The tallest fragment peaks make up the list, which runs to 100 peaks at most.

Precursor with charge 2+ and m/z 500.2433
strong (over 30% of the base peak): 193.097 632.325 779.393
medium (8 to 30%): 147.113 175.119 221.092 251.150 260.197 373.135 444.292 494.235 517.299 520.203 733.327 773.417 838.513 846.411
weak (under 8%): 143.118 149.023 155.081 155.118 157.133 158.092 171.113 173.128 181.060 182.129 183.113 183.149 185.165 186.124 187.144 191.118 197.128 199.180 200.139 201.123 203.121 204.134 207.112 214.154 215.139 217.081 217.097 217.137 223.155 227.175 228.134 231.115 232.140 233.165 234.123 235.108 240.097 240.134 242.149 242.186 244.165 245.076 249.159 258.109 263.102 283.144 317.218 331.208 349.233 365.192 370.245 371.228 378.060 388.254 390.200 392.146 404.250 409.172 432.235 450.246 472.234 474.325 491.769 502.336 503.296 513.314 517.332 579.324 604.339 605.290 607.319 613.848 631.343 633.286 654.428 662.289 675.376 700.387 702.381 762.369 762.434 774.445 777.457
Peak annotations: [(147.113, "y1"), (260.197, "y2"), (388.254, "y3"), (517.299, "y4"), (632.325, "y5"), (779.393, "y6"), (390.200, "y6++"), (221.092, "b2"), (242.186, "y2-H2O"), (370.245, "y3-H2O"), (371.228, "y3-NH3"), (762.369, "y6-NH3"), (193.097, "a2"), (214.154, "int(QL-CO)"), (217.081, "int(DE-CO)"), (235.108, "int(FD-CO)"), (240.097, "int(EQ-H2O)"), (242.149, "int(QL)"), (245.076, "int(DE)"), (258.109, "int(EQ)"), (263.102, "int(FD)"), (373.135, "int(DEQ)"), (392.146, "int(FDE)"), (520.203, "int(FDEQ)")]
Leading candidate: GYFDEQLK, probability 99%
Chemical formula: C46H66N10O15; From protein: Large ribosomal subunit protein mL49 (Mrpl49, Q9CQ40); Protein's organism: Mus musculus; Order not shown by the fragments: G1-Y2

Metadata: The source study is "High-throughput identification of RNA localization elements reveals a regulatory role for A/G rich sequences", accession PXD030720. The sample analysed here came from Mus musculus. Proteins were subjected to digestion with trypsin. Instrument: Q Exactive HF. Where isotope peaks gave a fragment's charge, it was converted to its singly charged m/z.